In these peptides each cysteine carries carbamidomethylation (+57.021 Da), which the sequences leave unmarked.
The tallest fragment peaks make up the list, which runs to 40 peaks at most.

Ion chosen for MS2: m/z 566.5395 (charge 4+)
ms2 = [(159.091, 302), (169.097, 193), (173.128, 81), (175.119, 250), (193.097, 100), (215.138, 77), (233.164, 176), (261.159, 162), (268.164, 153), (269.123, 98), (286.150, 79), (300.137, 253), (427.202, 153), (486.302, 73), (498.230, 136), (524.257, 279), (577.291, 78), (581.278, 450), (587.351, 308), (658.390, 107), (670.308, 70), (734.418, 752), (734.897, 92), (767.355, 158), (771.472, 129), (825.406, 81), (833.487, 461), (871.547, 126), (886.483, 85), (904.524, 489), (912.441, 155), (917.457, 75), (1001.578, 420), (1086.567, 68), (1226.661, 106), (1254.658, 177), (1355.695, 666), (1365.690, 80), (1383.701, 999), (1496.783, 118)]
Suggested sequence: ERPDATIFRPAEIWGPHDR (confident, 99%)
Monoisotopic mass: 2262.1294 Da; Intensity explained: 54%; Bond coverage: 11 of 18; Measured neutral mass: 2262.129 Da
Peak annotations: [(1383.701, "b(12)"), (1355.695, "a(12)"), (581.278, "y(5)"), (159.091, "imm W"), (524.257, "y(4)"), (175.119, "y(1)"), (169.097, "internal PA"), (1254.658, "b(11)"), (233.164, "internal IF-CO"), (261.159, "internal IF"), (767.355, "y(6)"), (427.202, "y(3)"), (498.230, "b(4)"), (1496.783, "b(13)"), (1226.661, "a(11)"), (269.123, "b(2)-NH3"), (1365.690, "b(12)-H2O"), (286.150, "b(2)"), (215.138, "internal TI"), (670.308, "b(6)"), (1086.567, "b(9)")]
Probably co-isolated: MPAVFTTPLR/2 at m/z 566.81, with b(3) 300.137, y(4) 486.302, y(5) 587.351, y(6) 734.418, y(7) 833.487, y(8) 904.524, y(9) 1001.578

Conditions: Sample organism: Schistosoma mansoni. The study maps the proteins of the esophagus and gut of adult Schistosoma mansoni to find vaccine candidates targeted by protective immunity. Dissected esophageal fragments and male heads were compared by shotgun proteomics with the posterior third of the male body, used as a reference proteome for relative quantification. Sample details: material: male posterior third (back end); time: adult, 45 days after mouse infection; sex: male. Digestion protease: trypsin.